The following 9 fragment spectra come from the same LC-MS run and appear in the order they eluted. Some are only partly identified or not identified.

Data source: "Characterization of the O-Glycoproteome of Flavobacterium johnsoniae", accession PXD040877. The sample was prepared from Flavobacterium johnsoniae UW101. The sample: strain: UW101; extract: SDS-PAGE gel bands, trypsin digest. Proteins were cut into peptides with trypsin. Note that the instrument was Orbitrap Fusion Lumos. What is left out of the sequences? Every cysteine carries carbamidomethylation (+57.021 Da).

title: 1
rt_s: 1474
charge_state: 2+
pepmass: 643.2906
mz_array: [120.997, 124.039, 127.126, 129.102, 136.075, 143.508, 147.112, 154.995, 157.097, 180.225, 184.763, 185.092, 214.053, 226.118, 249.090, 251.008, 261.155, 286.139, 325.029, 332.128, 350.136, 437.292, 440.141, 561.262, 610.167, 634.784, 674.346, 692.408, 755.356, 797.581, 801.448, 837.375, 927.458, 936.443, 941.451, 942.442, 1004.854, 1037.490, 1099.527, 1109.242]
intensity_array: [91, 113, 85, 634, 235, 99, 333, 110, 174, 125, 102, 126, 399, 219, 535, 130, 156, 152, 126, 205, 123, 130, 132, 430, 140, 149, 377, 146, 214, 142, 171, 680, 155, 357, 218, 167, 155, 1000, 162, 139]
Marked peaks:
- y9, 1037.490
- y7, 837.375
- y1-H2O, 129.102
- b2, 249.090
- y5, 561.262
- y6, 674.346
- y8, 936.443
- y1, 147.112
- b3-H2O, 332.128
- y2, 261.155
- b3-CH4SO, 286.139
- b2-CH4SO, 185.092
- b3, 350.136
Possible identities:
#1 TM(+15.99)TVM(+31.99)LGENNK (prob. 90%)
Mods: oxidation on M2 and dioxidation on M5 | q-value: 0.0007 | Taxon: Flavobacterium johnsoniae

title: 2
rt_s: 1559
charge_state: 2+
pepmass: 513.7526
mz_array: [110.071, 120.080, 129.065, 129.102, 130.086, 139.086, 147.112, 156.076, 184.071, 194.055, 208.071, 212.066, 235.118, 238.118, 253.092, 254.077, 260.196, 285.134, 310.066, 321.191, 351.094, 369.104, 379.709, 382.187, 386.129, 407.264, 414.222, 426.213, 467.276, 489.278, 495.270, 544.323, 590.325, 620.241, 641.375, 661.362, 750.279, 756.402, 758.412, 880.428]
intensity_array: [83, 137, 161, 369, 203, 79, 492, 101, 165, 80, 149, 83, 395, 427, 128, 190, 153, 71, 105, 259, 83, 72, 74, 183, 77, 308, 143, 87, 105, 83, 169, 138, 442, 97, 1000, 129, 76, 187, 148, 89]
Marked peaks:
- y5, 641.375
- y1, 147.112
- int(PH), 235.118
- y1-H2O, 129.102
- y3, 407.264
- y5²⁺, 321.191
- y1-NH3, 130.086
- b2-NH3, 254.077
- y6, 756.402
- int(PHF), 382.187
- int(PHFI), 495.270
- a1, 129.065
- y2, 260.196
- y4, 544.323
- immonium F, 120.080
- b2-H2O, 253.092
- b5, 620.241
- immonium H, 110.071
- b3, 386.129
- b6-NH3, 750.279
- b3-NH3, 369.104
- int(HF), 285.134
Possible identities:
#1 (+42.01)-NNDPHFIK (prob. 85%)
Mods: acetylation on the N-terminus | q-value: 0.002 | Taxon: Flavobacterium johnsoniae

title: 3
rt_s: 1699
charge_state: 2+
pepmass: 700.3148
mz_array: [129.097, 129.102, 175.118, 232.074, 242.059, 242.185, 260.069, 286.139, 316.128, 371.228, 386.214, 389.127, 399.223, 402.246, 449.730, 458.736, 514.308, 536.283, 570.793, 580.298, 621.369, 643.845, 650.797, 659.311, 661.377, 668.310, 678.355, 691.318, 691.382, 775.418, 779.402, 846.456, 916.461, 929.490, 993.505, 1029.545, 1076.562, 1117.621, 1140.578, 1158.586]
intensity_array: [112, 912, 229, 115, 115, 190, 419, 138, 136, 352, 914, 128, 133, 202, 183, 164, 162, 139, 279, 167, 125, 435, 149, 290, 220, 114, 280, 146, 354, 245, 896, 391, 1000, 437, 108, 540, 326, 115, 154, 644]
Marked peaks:
- y3, 386.214
- y8-CH4SO, 929.490
- b2, 260.069
- y7, 846.456
- y9-CH4SO, 1076.562
- y6, 775.418
- y1, 175.118
- y5, 661.377
- y4, 514.308
- y10²⁺, 650.797
- b3-H2O, 389.127
- a2, 232.074
- b2-H2O, 242.059
Possible identities:
#1 (+42.01)-GCFM(+15.99)ANFKPNR (prob. 75%)

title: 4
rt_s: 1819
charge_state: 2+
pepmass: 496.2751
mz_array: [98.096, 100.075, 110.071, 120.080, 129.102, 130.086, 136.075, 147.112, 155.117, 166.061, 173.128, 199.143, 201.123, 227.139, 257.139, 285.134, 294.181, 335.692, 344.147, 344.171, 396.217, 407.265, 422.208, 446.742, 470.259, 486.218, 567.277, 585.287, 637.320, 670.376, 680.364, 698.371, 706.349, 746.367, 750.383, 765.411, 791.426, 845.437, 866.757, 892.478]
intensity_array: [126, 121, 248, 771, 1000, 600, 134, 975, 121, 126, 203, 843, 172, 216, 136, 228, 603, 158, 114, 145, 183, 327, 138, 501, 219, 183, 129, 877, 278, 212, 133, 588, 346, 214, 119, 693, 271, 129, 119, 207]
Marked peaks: none
Possible identities: no reliable match

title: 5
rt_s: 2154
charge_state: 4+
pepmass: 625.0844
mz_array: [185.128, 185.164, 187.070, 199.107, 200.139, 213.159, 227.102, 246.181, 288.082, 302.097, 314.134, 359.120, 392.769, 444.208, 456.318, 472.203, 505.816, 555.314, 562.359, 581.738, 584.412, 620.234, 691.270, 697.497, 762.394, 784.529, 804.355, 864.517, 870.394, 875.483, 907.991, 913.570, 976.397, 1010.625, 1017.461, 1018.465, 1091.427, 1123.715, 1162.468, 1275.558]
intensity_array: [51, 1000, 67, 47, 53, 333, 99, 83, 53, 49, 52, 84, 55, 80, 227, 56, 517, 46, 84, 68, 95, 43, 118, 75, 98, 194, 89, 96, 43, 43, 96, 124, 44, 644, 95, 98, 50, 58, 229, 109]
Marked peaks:
- a2, 185.164
- y9, 1010.625
- y9²⁺, 505.816
- b2, 213.159
- y4, 456.318
- y7, 784.529
- y8, 913.570
- int(PE), 227.102
- y21³⁺, 762.394
- y5, 584.412
- y10²⁺, 562.359
- int(ADDG), 359.120
- y2, 246.181
- y6, 697.497
- int(AD), 187.070
- y10, 1123.715
- y7²⁺, 392.769
- int(AK), 200.139
- int(DDG), 288.082
- int(PES), 314.134
- int(IA), 185.128
- int(ADD), 302.097
- int(PE-CO), 199.107
- int(PESIK), 555.314
Possible identities:
#1 VIADDGIAKN(+0.98)M(+15.99)NDLPESIKPIVK (prob. 45%)
#2 VIADDGIAKNM(+15.99)N(+0.98)DLPESIKPIVK (prob. 40%)
Positional isomers that this scan does not fully resolve.

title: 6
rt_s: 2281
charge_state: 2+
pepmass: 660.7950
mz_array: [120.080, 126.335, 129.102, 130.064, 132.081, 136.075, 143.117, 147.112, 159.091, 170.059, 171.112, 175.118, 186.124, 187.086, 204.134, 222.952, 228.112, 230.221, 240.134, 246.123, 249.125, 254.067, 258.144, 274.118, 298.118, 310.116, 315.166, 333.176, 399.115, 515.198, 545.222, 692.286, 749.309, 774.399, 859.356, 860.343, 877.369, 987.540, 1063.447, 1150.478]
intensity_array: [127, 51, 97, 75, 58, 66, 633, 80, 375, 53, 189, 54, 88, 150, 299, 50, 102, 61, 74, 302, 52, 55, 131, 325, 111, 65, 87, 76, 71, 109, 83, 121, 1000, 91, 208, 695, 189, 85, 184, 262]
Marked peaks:
- y7, 749.309
- y8-NH3, 860.343
- a2, 143.117
- immonium W, 159.091
- int(SW), 274.118
- int(SW-CO), 246.123
- y2, 204.134
- y10, 1150.478
- y8-H2O, 859.356
- b2, 171.112
- y8, 877.369
- y9, 1063.447
- b3, 258.144
- immonium F, 120.080
- y6, 692.286
- y1-H2O, 129.102
- y2-H2O, 186.124
- y3-H2O, 315.166
- y5, 545.222
- y1, 147.112
- y3, 333.176
- b3-H2O, 240.134
- int(N(-17.03)DEG), 399.115
Possible identities:
#1 GISWQGFN(-17.03)DEGK (prob. 75%)

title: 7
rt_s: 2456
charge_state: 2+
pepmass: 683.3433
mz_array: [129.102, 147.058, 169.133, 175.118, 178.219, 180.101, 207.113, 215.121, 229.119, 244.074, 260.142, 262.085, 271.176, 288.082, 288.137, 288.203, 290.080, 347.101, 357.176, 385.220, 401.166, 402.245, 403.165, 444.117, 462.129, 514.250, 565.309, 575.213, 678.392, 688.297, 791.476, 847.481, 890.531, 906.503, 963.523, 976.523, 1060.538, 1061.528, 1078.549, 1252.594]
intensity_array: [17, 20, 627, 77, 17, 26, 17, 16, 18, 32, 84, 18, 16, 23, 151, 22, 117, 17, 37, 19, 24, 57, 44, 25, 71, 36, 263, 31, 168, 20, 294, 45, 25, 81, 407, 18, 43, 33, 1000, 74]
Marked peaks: none
Possible identities: unidentified

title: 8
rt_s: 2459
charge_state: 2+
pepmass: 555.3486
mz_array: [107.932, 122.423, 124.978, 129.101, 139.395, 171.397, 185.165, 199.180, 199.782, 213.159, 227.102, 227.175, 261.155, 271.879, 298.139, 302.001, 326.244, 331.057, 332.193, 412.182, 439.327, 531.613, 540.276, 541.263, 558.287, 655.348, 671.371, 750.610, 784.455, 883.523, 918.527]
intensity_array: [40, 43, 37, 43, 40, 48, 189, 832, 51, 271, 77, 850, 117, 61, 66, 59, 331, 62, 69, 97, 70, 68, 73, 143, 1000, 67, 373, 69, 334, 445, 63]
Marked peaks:
- b2, 227.175
- a2, 199.180
- y8, 883.523
- y6, 671.371
- y7, 784.455
- b3, 326.244
- int(LV), 213.159
- int(LV-CO), 185.165
- int(Q(+0.98)QPG), 412.182
- b4, 439.327
- y1-H2O, 129.101
Possible identities:
#1 ILVLQ(+0.98)QPGIK (prob. 45%)
#2 ILVLQQ(+0.98)PGIK (prob. 20%)
Positional isomers that this scan does not fully resolve.

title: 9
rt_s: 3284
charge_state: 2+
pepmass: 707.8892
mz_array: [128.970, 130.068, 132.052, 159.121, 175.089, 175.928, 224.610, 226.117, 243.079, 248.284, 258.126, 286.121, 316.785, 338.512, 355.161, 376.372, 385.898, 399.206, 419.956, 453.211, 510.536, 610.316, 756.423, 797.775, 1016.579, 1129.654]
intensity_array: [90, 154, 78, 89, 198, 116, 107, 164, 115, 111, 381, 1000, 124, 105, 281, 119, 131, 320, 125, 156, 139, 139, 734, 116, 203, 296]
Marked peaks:
- b2, 286.121
- a2, 258.126
- b3, 399.206
- y10, 1129.654
- int(PQE), 355.161
- y9, 1016.579
- int(PQ), 226.117
- a1, 130.068
- int(PQELAA), 610.316
Possible identities:
#1 (+26.02)-MQIFLPQELAAK (prob. 35%)